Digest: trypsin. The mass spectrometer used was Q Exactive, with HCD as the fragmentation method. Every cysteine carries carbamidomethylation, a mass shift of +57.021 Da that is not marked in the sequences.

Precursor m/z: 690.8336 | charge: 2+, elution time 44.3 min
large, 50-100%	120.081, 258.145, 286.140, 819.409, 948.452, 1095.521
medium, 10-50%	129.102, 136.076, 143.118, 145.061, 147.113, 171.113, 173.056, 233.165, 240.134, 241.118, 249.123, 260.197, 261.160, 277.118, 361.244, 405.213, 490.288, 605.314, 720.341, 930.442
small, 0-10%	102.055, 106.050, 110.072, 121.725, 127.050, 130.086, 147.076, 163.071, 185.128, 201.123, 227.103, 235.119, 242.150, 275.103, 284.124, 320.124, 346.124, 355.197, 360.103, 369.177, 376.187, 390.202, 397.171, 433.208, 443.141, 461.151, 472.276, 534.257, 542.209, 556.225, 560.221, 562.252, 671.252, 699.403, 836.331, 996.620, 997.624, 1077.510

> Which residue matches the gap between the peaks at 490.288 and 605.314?
The difference is 115.026, which corresponds to aspartate (D), residue mass 115.027.

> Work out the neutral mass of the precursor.
Mass (neutral) 1379.653 Da, computed as (m/z − 1.00728) × 2.

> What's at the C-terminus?
Lysine, symbol K.

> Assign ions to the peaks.
| m/z | ion |
|---|---|
| 102.055 | immonium E |
| 120.081 | immonium F |
| 129.102 | y1-H2O |
| 130.086 | y1-NH3 |
| 143.118 | internal GI-CO |
| 145.061 | a2 |
| 147.113 | y1 |
| 171.113 | internal GI |
| 173.056 | b2 |
| 233.165 | internal IF-CO |
| 249.123 | internal FE-CO |
| 258.145 | a3 |
| 260.197 | y2 |
| 261.160 | internal IF |
| 277.118 | internal FE |
| 286.140 | b3 |
| 346.124 | internal DET |
| 360.103 | internal DDE |
| 361.244 | y3 |
| 376.187 | internal FEV |
| 390.202 | internal IFE |
| 405.213 | a4 |
| 433.208 | b4 |
| 461.151 | internal DDET |
| 472.276 | y4-H2O |
| 490.288 | y4 |
| 534.257 | a5 |
| 562.252 | b5 |
| 605.314 | y5 |
| 720.341 | y6 |
| 819.409 | y7 |
| 930.442 | y8-H2O |
| 948.452 | y8 |
| 1077.510 | y9-H2O |
| 1095.521 | y9 |

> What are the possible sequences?
N[+0.9840]GIFEVDDETLK 98%